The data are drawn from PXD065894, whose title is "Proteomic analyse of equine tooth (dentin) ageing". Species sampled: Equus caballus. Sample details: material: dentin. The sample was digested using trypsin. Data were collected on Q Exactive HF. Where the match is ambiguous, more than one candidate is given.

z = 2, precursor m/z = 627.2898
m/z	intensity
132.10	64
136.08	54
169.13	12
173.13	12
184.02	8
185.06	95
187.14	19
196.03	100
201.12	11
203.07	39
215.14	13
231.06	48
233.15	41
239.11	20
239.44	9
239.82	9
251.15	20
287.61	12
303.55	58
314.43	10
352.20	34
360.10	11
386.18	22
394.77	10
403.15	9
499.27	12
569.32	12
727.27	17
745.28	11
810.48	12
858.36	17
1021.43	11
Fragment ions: 132.10 -> y1 +L | 233.15 -> y2 +T | 231.06 -> b2 +DD | 360.10 -> b3 +E | 745.28 -> b6 +FTH | 858.36 -> b7 +L | 1021.43 -> b8 +Y | 215.14 -> y2-H2O | 727.27 -> b6-H2O | 203.07 -> a2 | 352.20 -> int. THL | 386.18 -> int. FTH | 499.27 -> int. FTHL | 136.08 -> imm. Y
Candidate sequences:
1) DDEFTHLYTL | near certain
PTMs: none; Molecular formula: C57H80N12O20; Calculated monoisotopic mass: 1252.5612 Da; Error: +3.1 ppm; Backbone bonds with an ion: 6 of 9; Order not fixed by the main ion series: F4-H6